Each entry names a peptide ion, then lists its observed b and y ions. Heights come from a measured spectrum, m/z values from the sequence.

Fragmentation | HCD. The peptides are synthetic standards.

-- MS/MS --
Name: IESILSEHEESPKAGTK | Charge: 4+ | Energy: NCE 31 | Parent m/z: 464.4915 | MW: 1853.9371
mass/charge	I	Annotation
147.113	544	y1
201.127	2084	y6 3+
243.134	2341	b2
248.160	207	y2
301.187	312	y6 2+
305.182	461	y3
330.166	492	b3
344.703	283	y7 2+
361.852	231	y10 3+
376.219	677	y4
409.224	168	y8 2+
433.877	536	y12 3+
443.250	166	b4
471.572	1623	y13 3+
473.746	150	y9 2+
504.314	168	y5
509.267	494	y14 3+
538.277	1000	y15 3+
542.275	2893	y10 2+
570.284	162	b16 3+
581.292	177	y16 3+
601.367	776	y6
606.796	945	y11 2+
650.312	7084	y12 2+
688.399	595	y7
706.854	9999	y13 2+
763.396	911	y14 2+
806.912	419	y15 2+
817.441	646	y8
946.484	624	y9
1083.543	141	y10
1299.618	47	y12

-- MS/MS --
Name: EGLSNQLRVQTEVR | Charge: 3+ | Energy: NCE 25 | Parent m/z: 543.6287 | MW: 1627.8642
mass/charge	I	Annotation
175.119	218	y1
187.071	806	b2
274.187	958	y2
300.155	271	b3
316.672	46	y5 2+
366.206	38	y6 2+
403.230	374	y3
444.257	4387	y7 2+
449.741	55	b8 2+
500.799	5156	y8 2+
504.278	1628	y4
564.828	4880	y9 2+
613.828	701	b11 2+
621.849	6171	y10 2+
632.336	810	y5
665.365	9999	y11 2+
721.907	1449	y12 2+
731.405	817	y6
750.418	1113	y13 2+

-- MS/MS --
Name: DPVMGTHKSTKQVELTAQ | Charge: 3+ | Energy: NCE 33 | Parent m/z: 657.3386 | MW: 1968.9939
mass/charge	I	Annotation
147.076	9999	y1
213.087	2088	b2
218.114	3545	y2
312.155	3191	b3
319.161	349	y3
432.245	109	y4
443.196	401	b4
500.217	144	b5
552.798	40	y10 2+
561.288	55	y5
591.800	120	b11 2+
601.265	99	b6
655.830	294	b12 2+
660.356	47	y6
685.375	51	y12 2+
705.364	244	b13 2+
764.410	93	y14 2+
769.885	364	b14 2+
788.415	80	y7
826.427	219	b15 2+
829.930	114	y15 2+
866.419	199	b8
876.951	249	b16 2+
879.464	64	y16 2+
912.470	224	b17 2+
1054.499	53	b10
1104.589	62	y10
1182.594	57	b11

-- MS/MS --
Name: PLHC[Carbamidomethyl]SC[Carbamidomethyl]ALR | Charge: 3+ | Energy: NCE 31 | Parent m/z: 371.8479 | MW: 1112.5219
mass/charge	I	Annotation
174.605	1671	b3 2+
175.119	5576	y1
180.124	187	y3 2+
211.144	290	b2
254.620	1442	b4 2+
260.139	357	y4 2+
288.203	4782	y2
298.136	1075	b5 2+
348.203	3806	b3
359.240	9999	y3
378.152	264	b6 2+
383.670	462	y6 2+
452.200	5927	y7 2+
470.212	139	b8 2+
508.234	641	b4
508.742	1432	y8 2+
519.271	6674	y4
595.266	723	b5
606.303	4970	y5
766.333	6332	y6
903.392	199	y7